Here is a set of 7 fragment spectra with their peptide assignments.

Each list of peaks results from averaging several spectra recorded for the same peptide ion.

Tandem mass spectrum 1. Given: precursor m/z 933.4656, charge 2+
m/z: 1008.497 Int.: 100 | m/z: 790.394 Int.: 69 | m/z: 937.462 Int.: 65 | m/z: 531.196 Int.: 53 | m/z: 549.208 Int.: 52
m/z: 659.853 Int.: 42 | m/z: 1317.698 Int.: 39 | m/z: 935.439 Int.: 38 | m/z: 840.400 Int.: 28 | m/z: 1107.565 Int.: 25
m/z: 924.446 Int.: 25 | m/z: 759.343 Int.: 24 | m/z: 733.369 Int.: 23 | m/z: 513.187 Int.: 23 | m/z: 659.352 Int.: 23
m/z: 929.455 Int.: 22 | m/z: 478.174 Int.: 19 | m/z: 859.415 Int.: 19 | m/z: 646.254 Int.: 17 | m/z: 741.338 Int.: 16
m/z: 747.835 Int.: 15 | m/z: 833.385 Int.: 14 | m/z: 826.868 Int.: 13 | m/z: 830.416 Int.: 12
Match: TSSSDAPLVAFGSSDGVIR
Posterior probability: 0.90
Calculated mass: 1864.9167 Da
What each peak is:
733.369: y7
790.394: y8
937.462: y9
1008.497: y10
1107.565: y11
1317.698: y13
659.352: y13^2
478.174: b5
549.208: b6
646.254: b7
759.343: b8
830.416: y17-H2O^2
531.196: b6-H2O
741.338: b8-H2O
840.400: b9-H2O
924.446: precursor-H2O^2

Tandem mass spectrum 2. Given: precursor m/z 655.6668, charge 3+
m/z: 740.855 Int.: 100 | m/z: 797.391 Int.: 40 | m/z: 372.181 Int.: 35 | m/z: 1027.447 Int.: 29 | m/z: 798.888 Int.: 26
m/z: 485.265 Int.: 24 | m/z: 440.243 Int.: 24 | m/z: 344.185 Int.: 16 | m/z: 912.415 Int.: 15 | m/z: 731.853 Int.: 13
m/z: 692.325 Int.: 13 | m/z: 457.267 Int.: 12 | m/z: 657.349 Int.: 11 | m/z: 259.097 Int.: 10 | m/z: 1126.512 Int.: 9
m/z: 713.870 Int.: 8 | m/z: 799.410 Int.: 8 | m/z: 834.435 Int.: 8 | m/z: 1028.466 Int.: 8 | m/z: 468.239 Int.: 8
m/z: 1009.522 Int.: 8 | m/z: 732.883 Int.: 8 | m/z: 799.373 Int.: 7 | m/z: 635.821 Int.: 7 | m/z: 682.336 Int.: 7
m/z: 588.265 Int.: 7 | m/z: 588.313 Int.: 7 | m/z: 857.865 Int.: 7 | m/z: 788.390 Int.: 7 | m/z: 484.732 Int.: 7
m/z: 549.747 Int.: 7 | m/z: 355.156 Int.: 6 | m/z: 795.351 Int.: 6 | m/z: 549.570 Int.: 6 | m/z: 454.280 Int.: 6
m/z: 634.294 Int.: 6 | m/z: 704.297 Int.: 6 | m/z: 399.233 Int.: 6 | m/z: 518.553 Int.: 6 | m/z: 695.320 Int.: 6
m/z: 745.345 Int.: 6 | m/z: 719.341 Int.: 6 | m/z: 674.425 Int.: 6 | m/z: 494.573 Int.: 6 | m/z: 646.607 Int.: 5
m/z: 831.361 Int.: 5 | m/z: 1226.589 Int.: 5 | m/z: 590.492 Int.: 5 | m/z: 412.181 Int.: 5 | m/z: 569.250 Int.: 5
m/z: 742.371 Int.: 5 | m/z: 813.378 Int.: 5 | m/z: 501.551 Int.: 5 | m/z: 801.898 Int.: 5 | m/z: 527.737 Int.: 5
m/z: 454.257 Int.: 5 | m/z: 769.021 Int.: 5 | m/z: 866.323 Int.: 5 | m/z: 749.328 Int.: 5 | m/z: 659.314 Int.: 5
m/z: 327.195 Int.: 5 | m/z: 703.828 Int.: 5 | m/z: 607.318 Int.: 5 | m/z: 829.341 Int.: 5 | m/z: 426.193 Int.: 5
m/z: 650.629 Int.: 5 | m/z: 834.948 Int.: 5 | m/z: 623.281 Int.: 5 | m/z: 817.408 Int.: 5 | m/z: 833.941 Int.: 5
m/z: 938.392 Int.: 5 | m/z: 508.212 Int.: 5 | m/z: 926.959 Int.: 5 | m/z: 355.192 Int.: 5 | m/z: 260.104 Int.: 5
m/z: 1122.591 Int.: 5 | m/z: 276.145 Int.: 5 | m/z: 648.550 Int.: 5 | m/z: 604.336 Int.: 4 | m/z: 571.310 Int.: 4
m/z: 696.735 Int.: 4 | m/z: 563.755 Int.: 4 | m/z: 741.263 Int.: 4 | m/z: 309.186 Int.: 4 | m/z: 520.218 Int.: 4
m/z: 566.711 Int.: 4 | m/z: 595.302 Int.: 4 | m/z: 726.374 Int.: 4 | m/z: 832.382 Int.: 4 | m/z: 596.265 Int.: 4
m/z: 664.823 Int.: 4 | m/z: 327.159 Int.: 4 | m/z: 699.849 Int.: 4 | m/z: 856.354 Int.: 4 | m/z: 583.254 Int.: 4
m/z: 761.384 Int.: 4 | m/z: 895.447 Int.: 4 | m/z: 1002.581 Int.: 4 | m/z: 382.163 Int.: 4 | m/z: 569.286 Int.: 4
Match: SGNILPGTVVDTEIC(+57.02)HPR
Posterior probability: 0.99
Calculated mass: 1963.9786 Da
What each peak is:
569.250: y4
682.336: y5
912.415: y7
1027.447: y8
1126.512: y9
563.755: y9^2
692.325: y12^2
740.855: y13^2
797.391: y14^2
259.097: b3
372.181: b4
485.265: b5
731.853: y13-H2O^2
788.390: y14-H2O^2
355.156: b4-NH3
468.239: b5-NH3
344.185: a4
457.267: a5
355.192: int PGTV
454.257: int PGTVV
569.286: int PGTVVD
1028.466: y8 isotope

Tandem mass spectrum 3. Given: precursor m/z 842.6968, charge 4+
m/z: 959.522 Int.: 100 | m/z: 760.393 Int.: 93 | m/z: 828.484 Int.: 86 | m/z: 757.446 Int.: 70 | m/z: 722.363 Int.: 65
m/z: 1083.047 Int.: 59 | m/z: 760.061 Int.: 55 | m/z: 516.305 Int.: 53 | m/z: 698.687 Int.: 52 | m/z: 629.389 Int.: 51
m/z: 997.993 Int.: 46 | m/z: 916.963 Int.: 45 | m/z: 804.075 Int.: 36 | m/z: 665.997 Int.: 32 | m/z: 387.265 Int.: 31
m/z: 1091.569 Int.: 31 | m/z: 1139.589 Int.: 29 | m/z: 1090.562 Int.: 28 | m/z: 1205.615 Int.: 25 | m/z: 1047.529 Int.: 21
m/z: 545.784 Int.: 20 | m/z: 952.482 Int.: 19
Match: STRPQGDLGPLHPFTAGVYVALMMAQIEVLR
Posterior probability: 0.90
Calculated mass: 3366.7581 Da
What each peak is:
387.265: y3
516.305: y4
629.389: y5
757.446: y6
828.484: y7
959.522: y8
1090.562: y9
545.784: y9^2
997.993: b19^2
1047.529: b20^2
698.687: b20^3
1083.047: b21^2
722.363: b21^3
1139.589: b22^2
760.061: b22^3
760.393: y13-NH3^2
1091.569: y9 isotope

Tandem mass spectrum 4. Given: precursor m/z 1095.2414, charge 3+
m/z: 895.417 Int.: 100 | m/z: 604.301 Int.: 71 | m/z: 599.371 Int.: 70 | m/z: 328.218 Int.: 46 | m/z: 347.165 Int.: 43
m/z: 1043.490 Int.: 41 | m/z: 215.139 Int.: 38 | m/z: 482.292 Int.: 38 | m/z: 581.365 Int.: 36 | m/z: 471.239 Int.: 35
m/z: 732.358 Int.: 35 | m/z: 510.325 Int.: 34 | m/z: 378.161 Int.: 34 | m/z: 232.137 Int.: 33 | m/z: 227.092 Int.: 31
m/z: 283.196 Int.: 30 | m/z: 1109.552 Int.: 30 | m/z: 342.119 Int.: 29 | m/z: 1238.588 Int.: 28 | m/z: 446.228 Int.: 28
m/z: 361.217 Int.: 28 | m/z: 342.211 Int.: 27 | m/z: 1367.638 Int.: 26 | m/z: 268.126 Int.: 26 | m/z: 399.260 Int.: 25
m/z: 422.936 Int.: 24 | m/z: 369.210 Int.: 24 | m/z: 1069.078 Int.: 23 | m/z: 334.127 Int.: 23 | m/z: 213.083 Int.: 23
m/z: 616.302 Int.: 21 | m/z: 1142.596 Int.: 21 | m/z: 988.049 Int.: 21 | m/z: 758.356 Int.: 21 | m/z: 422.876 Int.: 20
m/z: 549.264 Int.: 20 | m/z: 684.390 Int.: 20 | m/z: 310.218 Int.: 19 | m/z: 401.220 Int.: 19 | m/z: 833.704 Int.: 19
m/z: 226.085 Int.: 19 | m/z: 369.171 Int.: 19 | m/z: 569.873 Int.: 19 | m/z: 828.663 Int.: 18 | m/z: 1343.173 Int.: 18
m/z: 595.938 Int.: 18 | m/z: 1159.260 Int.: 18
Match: TLLVTAPGLGQ(+0.98)YISGAILFEETLYQSAVDGR
Posterior probability: 0.90
Calculated mass: 3282.7024 Da
What each peak is:
232.137: y2
347.165: y3
446.228: y4
604.301: y6
732.358: y7
895.417: y8
1109.552: y10
1238.588: y11
1367.638: y12
1343.173: y25^2
215.139: b2
328.218: b3
599.371: b6
510.325: b5-H2O
581.365: b6-H2O
369.210: int VTAP

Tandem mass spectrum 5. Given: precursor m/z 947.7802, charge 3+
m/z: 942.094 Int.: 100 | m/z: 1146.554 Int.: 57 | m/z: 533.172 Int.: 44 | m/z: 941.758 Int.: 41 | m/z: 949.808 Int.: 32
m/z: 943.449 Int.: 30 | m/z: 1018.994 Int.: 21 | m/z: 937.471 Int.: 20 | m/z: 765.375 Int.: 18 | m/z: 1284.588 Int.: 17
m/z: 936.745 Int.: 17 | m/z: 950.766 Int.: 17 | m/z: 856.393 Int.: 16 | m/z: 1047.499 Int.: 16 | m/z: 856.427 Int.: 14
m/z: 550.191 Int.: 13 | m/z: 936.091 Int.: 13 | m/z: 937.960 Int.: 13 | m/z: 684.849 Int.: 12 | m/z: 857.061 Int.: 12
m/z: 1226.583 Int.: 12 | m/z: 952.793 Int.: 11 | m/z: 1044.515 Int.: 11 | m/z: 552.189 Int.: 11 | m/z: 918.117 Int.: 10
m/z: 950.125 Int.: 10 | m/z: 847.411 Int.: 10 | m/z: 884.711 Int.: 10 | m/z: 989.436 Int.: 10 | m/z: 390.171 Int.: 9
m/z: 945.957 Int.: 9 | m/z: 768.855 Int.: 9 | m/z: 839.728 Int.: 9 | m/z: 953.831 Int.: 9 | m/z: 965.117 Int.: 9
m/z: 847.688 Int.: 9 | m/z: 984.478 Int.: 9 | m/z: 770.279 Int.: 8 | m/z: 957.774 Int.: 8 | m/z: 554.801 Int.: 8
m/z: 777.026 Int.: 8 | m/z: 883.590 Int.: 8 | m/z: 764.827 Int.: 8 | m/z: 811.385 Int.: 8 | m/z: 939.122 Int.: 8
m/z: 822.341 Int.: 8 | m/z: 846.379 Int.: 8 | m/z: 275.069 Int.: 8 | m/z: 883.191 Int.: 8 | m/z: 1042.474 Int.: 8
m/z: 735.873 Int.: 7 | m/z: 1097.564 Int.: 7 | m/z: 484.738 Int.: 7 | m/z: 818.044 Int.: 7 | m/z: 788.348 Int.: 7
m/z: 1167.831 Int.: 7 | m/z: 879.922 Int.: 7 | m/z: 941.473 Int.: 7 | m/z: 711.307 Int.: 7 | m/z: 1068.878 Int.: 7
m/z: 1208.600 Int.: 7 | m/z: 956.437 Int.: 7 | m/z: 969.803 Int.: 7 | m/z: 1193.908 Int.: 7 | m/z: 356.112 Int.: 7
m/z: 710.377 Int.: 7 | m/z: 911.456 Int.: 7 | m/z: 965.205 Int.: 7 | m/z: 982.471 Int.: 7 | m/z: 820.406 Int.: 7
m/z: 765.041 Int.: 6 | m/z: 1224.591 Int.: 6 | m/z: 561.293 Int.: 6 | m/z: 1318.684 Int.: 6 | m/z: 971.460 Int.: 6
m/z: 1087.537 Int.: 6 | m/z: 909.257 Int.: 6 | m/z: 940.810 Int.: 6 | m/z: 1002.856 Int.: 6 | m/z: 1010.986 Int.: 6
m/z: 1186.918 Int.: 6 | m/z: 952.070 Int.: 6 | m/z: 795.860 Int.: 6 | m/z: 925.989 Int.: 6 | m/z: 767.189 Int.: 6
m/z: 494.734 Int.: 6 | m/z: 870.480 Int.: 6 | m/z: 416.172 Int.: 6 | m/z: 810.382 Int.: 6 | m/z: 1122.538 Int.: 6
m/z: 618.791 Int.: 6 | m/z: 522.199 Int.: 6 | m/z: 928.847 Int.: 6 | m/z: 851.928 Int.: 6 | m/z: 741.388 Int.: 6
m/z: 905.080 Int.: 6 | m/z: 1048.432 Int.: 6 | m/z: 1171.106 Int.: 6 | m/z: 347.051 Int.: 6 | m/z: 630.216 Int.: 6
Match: QFNC(+57.02)PTGYYNDLASLLHATNVDATR
Posterior probability: 0.90
Calculated mass: 2840.3188 Da
What each peak is:
561.293: y5
847.411: y8
984.478: y9
1097.564: y10
684.849: y13^2
741.388: y14^2
937.471: y17^2
1018.994: y18^2
1047.499: y19^2
1146.554: y21^2
1226.583: y22^2
818.044: y22^3
905.080: y24^3
390.171: b3
550.191: b4
533.172: b4-NH3
630.216: b5-NH3
989.436: b17-NH3^2
522.199: a4
941.758: precursor-H2O^3
942.094: precursor-NH3^3
937.960: y17^2 isotope

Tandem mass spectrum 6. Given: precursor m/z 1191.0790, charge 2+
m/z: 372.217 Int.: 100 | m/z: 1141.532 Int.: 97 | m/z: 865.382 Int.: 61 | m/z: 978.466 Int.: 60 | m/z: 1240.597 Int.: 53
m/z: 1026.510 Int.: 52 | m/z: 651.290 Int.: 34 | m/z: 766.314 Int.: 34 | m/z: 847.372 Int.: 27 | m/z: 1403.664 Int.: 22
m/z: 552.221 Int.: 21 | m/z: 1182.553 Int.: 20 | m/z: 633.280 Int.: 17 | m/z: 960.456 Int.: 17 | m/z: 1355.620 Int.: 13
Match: SSTFEVDVLYVDPDNSQIPQK
Posterior probability: 0.90
Calculated mass: 2380.1434 Da
What each peak is:
372.217: y3
1026.510: y9
1403.664: y12
552.221: b5
651.290: b6
766.314: b7
865.382: b8
978.466: b9
1141.532: b10
1240.597: b11
1355.620: b12
633.280: b6-H2O
847.372: b8-H2O
960.456: b9-H2O
1182.553: precursor-NH3^2

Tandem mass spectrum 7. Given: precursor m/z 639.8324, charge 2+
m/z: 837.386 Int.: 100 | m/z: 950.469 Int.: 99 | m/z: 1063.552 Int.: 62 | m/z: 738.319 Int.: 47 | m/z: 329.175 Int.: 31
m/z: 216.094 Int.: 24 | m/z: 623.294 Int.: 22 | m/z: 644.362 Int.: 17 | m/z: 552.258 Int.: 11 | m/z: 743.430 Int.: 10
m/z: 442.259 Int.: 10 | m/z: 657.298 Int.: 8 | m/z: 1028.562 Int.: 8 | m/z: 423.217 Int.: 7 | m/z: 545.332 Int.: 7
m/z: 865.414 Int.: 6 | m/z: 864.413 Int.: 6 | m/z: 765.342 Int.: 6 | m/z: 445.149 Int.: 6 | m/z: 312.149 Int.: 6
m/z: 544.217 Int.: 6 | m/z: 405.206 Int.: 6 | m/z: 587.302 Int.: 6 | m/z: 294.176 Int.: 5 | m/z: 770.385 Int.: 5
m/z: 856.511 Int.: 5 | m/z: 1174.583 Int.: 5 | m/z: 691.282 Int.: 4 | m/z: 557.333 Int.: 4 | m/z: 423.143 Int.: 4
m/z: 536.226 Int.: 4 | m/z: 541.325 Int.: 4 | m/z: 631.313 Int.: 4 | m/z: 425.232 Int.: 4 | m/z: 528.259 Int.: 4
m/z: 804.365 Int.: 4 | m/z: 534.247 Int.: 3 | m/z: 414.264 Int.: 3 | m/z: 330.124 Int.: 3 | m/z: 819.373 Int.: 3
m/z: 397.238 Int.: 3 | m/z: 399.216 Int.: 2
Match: SQIIVDAEEFK
Posterior probability: 0.99
Calculated mass: 1277.6503 Da
What each peak is:
294.176: y2
423.217: y3
552.258: y4
623.294: y5
312.149: y5^2
738.319: y6
837.386: y7
950.469: y8
1063.552: y9
216.094: b2
329.175: b3
442.259: b4
541.325: b5
405.206: y3-H2O
534.247: y4-H2O
819.373: y7-H2O
1174.583: y10-NH3
587.302: y10-H2O^2
425.232: b4-NH3
414.264: a4
631.313: precursor-NH3^2
330.124: int AEE
399.216: int IVDA
445.149: int DAEE

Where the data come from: Organism of origin: Zea mays. The data were collected using CID fragmentation.